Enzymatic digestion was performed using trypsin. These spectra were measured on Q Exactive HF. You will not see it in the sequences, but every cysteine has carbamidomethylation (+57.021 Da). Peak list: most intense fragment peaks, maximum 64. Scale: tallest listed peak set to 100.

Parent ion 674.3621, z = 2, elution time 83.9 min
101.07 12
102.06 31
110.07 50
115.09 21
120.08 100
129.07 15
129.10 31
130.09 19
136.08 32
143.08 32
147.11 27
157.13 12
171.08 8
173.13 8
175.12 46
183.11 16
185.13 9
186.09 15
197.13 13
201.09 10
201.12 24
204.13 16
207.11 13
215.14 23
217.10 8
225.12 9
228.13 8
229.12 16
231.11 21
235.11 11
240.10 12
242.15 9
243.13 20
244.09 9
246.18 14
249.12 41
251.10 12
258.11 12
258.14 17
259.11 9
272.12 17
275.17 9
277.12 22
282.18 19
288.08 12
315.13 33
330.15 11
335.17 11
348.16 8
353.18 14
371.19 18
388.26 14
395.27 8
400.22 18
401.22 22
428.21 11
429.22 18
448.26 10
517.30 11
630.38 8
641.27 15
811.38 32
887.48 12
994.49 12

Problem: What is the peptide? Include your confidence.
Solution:
#1 EFALEQIELQK (firm)

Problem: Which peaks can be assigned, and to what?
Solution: 101.07 [imm(Q)], 102.06 [a1], 120.08 [imm(F)], 129.10 [y1-H2O], 130.09 [y1-NH3], 147.11 [y1], 249.12 [a2], 258.14 [y2-NH3], 259.11 [b2-H2O], 275.17 [y2], 277.12 [b2], 330.15 [b3-H2O], 348.16 [b3], 388.26 [y3], 517.30 [y4], 630.38 [y5], 887.48 [y7]
Apparently also in the isolation window: AAEVEADVILMGK, 2+, precursor 673.35. Ions: 143.08 [b2], 204.13 [y2], 272.12 [b3], 335.17 [y3], 371.19 [b4], 448.26 [y4]